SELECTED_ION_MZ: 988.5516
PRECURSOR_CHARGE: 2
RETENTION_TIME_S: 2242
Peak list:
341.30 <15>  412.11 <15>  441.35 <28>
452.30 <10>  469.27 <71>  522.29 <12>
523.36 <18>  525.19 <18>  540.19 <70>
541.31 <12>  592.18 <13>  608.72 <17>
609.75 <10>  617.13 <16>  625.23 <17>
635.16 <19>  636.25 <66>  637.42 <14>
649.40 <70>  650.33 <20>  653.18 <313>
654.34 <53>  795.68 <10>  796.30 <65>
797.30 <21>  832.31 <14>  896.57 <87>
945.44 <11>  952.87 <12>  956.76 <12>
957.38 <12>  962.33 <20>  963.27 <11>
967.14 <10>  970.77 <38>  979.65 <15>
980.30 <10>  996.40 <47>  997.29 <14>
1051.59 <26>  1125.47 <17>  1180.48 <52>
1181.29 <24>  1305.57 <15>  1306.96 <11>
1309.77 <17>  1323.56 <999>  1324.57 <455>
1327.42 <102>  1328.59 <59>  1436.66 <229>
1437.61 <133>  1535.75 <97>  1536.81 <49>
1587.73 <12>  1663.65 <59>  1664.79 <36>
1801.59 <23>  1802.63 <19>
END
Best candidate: ALKQVIPTEAEFPYTIR
Reliability: almost certain, 99%
Competing matches: none found
Mods: none
Formula: C92H146N22O26
Theoretical neutral mass: 1975.0779 Da
Precursor error: +5.5 ppm
Share of listed intensity explained: 87%
Bonds covered: 10 of 16
Protein match: Polyribonucleotide nucleotidyltransferase (pnp, A0A2T5IRH4)
Location: 414-430
Order not shown by the fragments: A1-L2, P7-E9, P13-Y14, T15-R17
Labelled peaks:
ion	m/z
y5	649.40
y6	796.30
y8	996.40
y11	1323.56
y12	1436.66
y13	1535.75
y14	1663.65
y15++	896.57
b4	441.35
b5	540.19
b6	653.18
b10	1051.59
b11	1180.48
b12	1327.42
b14	1587.73
b6-NH3	636.25
b9-H2O	962.33
b5 M+1	541.31
b6-NH3 M+1	637.42
y5 M+1	650.33
b6 M+1	654.34
y6 M+1	797.30
b9-H2O M+1	963.27
y8 M+1	997.29
b11 M+1	1181.29
y11 M+1	1324.57
b12 M+1	1328.59
y12 M+1	1437.61
y13 M+1	1536.81
y14 M+1	1664.79

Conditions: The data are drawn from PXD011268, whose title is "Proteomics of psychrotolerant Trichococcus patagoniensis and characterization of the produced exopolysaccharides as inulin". The sample was taken from Trichococcus patagoniensis. The sample: strain: DSM 18806T; material: cells; treatment: growth at 30 °C; extract: French press lysate, in-gel tryptic digest; fraction: gel slice a. Proteins were digested with trypsin. Measured on LTQ Orbitrap (CID). The fragment scans are low resolution (about ±0.5 m/z).